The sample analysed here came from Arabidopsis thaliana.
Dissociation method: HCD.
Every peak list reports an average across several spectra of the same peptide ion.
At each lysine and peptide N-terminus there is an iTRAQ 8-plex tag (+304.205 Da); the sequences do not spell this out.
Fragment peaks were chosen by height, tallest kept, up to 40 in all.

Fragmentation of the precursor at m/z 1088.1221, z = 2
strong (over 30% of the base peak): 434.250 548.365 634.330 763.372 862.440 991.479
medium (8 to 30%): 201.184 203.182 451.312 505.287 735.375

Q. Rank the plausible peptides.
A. EAEEVEPILEALPK
Certainty: firm

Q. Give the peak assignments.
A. 763.37 = b4; 548.37 = y2; 434.25 = b1; 991.48 = b6; 634.33 = b3; 862.44 = b5; 505.29 = b2; 735.38 = a4; 451.31 = y1